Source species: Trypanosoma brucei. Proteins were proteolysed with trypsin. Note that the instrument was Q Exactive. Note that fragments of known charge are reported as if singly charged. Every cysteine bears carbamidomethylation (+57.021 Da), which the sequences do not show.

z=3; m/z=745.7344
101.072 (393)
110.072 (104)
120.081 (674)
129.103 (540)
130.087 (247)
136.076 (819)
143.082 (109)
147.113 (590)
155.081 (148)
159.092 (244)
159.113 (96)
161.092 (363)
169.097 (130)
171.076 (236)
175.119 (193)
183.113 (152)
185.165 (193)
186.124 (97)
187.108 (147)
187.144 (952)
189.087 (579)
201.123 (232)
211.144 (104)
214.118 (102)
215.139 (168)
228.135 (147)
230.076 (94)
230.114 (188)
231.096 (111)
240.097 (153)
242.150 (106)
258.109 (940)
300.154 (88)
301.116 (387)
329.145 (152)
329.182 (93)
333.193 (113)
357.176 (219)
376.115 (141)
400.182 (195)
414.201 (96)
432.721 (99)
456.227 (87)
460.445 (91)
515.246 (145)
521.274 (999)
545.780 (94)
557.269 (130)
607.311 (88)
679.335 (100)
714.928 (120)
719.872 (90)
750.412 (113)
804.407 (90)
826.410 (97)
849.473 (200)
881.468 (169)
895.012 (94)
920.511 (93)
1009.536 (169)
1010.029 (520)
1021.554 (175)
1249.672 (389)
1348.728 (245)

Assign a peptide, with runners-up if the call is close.
TSSVVNDAIVDLTAVTKPYNK, probability 0.99

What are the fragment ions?
y1-H2O (129.10), y1-NH3 (130.09), immonium Y (136.08), y1 (147.11), internal SV-CO (159.11), a2 (161.09), internal SV-H2O (169.10), b2-H2O (171.08), internal VT-H2O (183.11), internal VN-CO (186.12), internal SV (187.11), internal LT-CO (187.14), b2 (189.09), internal VT (201.12), internal VN (214.12), internal LT (215.14), internal ND (230.08), b3-H2O (258.11), internal DAI (300.15), internal VND (329.15), b4-H2O (357.18), internal VNDA (400.18), y4 (521.27), y6 (750.41), y7 (849.47), y16++ (881.47), y8 (920.51), y9 (1021.55), y11 (1249.67), y12 (1348.73)

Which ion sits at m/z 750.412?
m/z 750.412: y6, the last 6 residues (TKPYNK), charge 1+.